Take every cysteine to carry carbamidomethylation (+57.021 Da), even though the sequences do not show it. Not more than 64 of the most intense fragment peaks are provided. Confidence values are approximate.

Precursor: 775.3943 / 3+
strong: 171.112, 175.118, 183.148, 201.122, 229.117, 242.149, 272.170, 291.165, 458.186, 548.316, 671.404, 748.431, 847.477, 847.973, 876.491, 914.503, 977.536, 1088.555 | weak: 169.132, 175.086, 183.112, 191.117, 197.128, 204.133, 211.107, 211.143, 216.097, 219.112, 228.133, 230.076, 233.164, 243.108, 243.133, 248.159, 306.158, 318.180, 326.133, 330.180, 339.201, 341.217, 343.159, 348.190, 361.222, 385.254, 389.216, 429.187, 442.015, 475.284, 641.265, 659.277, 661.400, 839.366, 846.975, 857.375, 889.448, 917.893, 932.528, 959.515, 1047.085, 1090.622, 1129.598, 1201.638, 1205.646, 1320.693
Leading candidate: QNWTEPTPIQSQGWPVALSGK
Estimated probability: 0.99
Formula: C105H158N28O32; Calculated mass: 2323.1597 Da; Mass error: +0.6 ppm; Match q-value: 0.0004; Organism: Sparus aurata; Order not shown by the fragments: Q1-N2, T4-E5, P6-T7, P8-Q10, S11-Q12, G13-W14, P15-V16, A17-L18, G20-K21
Assigned peaks:
- 204.133: y2
- 243.108: b2
- 291.165: y3
- 429.187: b3
- 475.284: y5
- 641.265: b5-18
- 659.277: b5
- 671.404: y7
- 839.366: b7-18
- 857.375: b7
- 889.448: y17-17^2
- 914.503: y9
- 1129.598: y11

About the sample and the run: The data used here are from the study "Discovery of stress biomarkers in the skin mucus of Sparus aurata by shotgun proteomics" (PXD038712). The biological material was derived from Sparus aurata. The sample: material: skin mucus; treatment: repeated net-handling. The protease here was trypsin. MS instrument: Q Exactive.